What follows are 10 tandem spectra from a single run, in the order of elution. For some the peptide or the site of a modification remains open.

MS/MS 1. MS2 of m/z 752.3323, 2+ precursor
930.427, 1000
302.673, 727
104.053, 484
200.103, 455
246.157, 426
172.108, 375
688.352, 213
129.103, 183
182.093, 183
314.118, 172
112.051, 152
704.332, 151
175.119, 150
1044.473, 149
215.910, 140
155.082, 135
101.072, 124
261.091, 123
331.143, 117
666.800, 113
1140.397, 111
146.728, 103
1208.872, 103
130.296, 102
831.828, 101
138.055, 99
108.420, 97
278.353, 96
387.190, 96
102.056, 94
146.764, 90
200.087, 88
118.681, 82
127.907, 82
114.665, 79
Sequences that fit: no peptide assigned

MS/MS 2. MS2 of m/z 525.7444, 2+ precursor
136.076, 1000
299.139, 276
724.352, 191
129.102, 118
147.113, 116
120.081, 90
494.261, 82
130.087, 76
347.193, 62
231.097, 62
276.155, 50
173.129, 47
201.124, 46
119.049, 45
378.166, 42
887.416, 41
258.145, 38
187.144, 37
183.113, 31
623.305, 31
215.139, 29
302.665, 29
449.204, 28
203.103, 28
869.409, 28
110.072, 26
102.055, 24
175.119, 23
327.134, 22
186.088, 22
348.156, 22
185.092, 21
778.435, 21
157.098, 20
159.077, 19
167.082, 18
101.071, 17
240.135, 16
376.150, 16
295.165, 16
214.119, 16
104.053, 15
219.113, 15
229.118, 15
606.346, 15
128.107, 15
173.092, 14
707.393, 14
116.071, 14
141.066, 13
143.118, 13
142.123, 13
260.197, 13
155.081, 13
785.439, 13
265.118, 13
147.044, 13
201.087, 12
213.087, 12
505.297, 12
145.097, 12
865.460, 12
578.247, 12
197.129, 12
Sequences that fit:
  YYTEFAEK (99%)
Share of listed intensity explained: 77%
Bonds covered: 7 of 7
Annotation:
- imm. E, 102.06
- imm. F, 120.08
- y1-H2O, 129.10
- y1-NH3, 130.09
- imm. Y, 136.08
- y1, 147.11
- internal-AE-CO, 173.09
- internal-AE, 201.09
- internal-TE-CO, 203.10
- internal-TE-H2O, 213.09
- internal-FA, 219.11
- internal-TE, 231.10
- y2-H2O, 258.15
- internal-YT, 265.12
- y2, 276.16
- a2, 299.14
- b2, 327.13
- y3, 347.19
- internal-EFA, 348.16
- internal-TEF, 378.17
- internal-TEFA, 449.20
- y4, 494.26
- y5, 623.31
- y6, 724.35
- y7-H2O, 869.41
- y7, 887.42

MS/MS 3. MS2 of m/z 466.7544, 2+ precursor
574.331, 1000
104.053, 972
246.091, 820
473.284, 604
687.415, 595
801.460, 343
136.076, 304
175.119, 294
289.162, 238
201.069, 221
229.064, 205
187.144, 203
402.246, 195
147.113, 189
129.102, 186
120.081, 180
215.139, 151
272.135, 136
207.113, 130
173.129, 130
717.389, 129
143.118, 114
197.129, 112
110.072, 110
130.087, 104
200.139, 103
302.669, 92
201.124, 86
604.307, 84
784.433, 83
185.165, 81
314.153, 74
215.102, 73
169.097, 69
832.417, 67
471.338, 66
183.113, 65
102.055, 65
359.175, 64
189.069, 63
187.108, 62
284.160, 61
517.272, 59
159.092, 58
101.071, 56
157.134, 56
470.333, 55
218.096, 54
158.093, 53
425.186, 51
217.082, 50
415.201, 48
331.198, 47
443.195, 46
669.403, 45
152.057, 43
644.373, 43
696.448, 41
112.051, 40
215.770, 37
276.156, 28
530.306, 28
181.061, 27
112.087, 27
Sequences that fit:
  MNLTAINR (98%)
Share of listed intensity explained: 63%
Bonds covered: 7 of 7
Annotation:
- imm. M, 104.05
- imm. R-NH3, 112.09
- y1-NH3, 158.09
- y1, 175.12
- internal-LT-CO, 187.14
- internal-LT-H2O, 197.13
- internal-LT, 215.14
- a2, 218.10
- b2-NH3, 229.06
- b2, 246.09
- y2-NH3, 272.14
- y2, 289.16
- b3, 359.18
- y3, 402.25
- b4-NH3, 443.20
- y4, 473.28
- y5, 574.33
- y6-H2O, 669.40
- y6, 687.42
- y7-NH3, 784.43
- y7, 801.46

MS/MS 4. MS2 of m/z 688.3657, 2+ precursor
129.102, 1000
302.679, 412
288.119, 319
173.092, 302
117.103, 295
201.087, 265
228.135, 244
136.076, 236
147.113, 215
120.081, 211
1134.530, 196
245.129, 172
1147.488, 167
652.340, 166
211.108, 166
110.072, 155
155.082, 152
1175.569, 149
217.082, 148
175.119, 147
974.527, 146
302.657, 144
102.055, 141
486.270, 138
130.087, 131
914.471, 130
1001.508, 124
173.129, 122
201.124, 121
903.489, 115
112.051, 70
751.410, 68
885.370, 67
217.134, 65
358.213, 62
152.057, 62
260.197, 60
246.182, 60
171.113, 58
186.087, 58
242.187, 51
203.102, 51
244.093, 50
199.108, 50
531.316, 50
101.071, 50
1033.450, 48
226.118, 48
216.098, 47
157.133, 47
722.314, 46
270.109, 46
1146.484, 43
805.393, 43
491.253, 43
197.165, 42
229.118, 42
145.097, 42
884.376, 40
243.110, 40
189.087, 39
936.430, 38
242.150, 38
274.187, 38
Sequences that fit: none found

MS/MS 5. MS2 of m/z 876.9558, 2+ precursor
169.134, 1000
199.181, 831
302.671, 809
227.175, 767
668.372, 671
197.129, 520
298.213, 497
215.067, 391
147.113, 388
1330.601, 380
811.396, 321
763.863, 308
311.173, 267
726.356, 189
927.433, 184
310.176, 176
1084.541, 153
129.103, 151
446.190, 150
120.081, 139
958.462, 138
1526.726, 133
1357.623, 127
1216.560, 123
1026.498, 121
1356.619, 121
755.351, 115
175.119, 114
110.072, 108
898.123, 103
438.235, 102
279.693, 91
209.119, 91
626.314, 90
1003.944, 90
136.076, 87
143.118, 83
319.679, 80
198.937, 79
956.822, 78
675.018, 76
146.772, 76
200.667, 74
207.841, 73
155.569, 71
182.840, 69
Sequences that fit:
  LLPVNNGSFNASTQYK (98%)
Share of listed intensity explained: 42%
Bonds covered: 9 of 15
Annotation:
- imm. F, 120.08
- y1-H2O, 129.10
- imm. Y, 136.08
- y1, 147.11
- a2, 199.18
- b2, 227.18
- y2, 310.18
- internal-PVN, 311.17
- y3, 438.24
- y5, 626.31
- y14-NH3²⁺, 755.35
- y14²⁺, 763.86
- y7, 811.40
- y8, 958.46
- y11, 1216.56
- y12, 1330.60
- y14, 1526.73

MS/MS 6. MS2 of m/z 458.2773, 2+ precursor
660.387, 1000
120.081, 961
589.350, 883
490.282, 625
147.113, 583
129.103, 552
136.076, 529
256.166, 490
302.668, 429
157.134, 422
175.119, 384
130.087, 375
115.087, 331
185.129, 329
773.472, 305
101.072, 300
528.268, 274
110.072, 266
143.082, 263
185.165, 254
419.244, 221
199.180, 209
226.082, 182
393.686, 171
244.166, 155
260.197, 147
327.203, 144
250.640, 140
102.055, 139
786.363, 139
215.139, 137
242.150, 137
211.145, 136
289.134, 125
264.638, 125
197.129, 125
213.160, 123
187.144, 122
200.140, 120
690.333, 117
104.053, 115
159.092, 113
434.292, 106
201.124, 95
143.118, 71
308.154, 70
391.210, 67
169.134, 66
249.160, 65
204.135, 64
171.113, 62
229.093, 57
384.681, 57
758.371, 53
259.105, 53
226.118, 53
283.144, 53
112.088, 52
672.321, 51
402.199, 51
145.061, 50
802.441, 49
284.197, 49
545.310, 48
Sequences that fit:
  AALAVALMR (95%)
Share of listed intensity explained: 37%
Bonds covered: 6 of 8
Annotation:
- imm. M, 104.05
- imm. R-NH3, 112.09
- a2, 115.09
- b2, 143.08
- y1, 175.12
- internal-AVA, 242.15
- b3, 256.17
- internal-LAV, 284.20
- y2-NH3, 289.13
- b4, 327.20
- y3, 419.24
- y4, 490.28
- y5, 589.35
- y6, 660.39
- y7, 773.47

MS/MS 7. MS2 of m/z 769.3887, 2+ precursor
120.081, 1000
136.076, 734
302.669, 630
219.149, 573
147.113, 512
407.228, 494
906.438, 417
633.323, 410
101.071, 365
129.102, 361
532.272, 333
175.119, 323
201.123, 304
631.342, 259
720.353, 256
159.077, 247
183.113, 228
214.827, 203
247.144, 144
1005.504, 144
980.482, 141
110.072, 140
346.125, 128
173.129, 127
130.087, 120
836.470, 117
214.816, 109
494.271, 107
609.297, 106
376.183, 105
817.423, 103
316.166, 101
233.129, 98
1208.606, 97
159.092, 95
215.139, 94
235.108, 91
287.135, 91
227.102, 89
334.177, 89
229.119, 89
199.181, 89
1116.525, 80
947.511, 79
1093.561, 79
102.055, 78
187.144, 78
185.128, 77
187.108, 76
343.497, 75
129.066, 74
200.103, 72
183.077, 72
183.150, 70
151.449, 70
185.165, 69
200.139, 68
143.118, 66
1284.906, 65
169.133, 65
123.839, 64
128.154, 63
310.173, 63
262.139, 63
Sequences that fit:
  VFSAQVWSPEPYK (99%)
Share of listed intensity explained: 56%
Bonds covered: 9 of 12
Annotation:
- imm. Q, 101.07
- imm. E, 102.06
- imm. F, 120.08
- y1-H2O, 129.10
- y1-NH3, 130.09
- imm. Y, 136.08
- y1, 147.11
- internal-SA, 159.08
- imm. W, 159.09
- internal-AQ, 200.10
- a2, 219.15
- internal-PE, 227.10
- internal-FS, 235.11
- b2, 247.14
- internal-SAQ, 287.14
- y2, 310.17
- b3-H2O, 316.17
- b3, 334.18
- y3, 407.23
- y5, 633.32
- y6, 720.35
- y7, 906.44
- y8, 1005.50
- y9-NH3, 1116.53

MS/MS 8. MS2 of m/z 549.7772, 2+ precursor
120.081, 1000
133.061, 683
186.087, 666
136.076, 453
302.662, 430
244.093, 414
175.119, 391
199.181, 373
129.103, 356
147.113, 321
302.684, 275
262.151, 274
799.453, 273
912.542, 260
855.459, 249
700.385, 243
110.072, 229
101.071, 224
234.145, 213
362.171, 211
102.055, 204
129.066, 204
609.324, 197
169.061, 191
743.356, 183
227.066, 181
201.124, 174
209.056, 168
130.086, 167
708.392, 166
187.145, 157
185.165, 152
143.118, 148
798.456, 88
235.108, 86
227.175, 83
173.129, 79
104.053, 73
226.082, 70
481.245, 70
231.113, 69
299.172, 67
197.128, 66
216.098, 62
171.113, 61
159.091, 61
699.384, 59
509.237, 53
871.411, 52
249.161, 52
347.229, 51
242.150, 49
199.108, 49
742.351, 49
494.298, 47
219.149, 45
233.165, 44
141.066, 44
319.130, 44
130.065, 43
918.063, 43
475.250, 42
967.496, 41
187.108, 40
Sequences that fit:
  DQFVDFISK (99%)
Share of listed intensity explained: 34%
Bonds covered: 7 of 8
Annotation:
- imm. Q, 101.07
- imm. F, 120.08
- y1-H2O, 129.10
- y1-NH3, 130.09
- y1, 147.11
- a2, 216.10
- b2-H2O, 226.08
- b2-NH3, 227.07
- y2, 234.15
- b2, 244.09
- y3, 347.23
- internal-FVD, 362.17
- y4, 494.30
- internal-FVDF, 509.24
- y5, 609.32
- y6, 708.39
- y7, 855.46

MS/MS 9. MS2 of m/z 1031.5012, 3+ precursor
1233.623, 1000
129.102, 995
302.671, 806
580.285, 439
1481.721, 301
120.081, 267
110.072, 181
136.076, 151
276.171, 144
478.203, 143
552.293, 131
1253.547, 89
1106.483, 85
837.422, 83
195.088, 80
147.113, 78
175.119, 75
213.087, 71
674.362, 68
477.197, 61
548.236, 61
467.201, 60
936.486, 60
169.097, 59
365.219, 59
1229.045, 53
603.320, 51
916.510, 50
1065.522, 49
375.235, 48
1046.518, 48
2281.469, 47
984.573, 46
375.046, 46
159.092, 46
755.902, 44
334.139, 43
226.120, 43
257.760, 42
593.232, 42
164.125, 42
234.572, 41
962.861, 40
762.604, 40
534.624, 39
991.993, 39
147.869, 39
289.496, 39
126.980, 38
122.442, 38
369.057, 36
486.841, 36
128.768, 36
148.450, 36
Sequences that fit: none found

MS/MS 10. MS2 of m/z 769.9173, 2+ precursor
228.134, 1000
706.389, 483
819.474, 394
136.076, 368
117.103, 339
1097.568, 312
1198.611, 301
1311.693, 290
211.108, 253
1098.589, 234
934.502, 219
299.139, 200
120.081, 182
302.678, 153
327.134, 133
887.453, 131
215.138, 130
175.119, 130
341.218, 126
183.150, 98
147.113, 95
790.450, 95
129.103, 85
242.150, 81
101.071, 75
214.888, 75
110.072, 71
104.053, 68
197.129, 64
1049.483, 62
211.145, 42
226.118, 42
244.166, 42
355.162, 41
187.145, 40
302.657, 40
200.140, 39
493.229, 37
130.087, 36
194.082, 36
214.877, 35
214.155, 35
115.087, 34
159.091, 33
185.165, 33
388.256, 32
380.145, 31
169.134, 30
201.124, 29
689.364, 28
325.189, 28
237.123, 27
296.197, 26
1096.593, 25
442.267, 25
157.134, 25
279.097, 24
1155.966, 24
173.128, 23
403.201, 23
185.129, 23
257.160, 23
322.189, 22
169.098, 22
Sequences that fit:
  VQLTYDLPSSLFR (99%)
Share of listed intensity explained: 67%
Bonds covered: 8 of 12
Annotation:
- imm. Q, 101.07
- imm. F, 120.08
- imm. Y, 136.08
- internal-SL-CO, 173.13
- y1, 175.12
- internal-LP-CO, 183.15
- internal-LT-CO, 187.15
- internal-LT-H2O, 197.13
- a2, 200.14
- internal-SL, 201.12
- b2-NH3, 211.11
- internal-LP, 211.15
- internal-QL-CO, 214.16
- internal-LT, 215.14
- b2, 228.13
- internal-QL, 242.15
- internal-YD, 279.10
- y2, 322.19
- b3, 341.22
- internal-TYD, 380.15
- b4, 442.27
- internal-LTYD, 493.23
- y6-NH3, 689.36
- y6, 706.39
- y7, 819.47
- y8, 934.50
- y9, 1097.57
- y10, 1198.61
- y11, 1311.69

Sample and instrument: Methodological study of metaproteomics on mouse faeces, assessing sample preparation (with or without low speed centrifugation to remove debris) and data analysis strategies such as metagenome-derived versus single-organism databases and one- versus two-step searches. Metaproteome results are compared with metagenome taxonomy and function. Conditions of this sample: organism: mouse gut metagenome; material: faeces. The peptides come from proteins digested with trypsin. Instrument and fragmentation method: Q Exactive HF, HCD.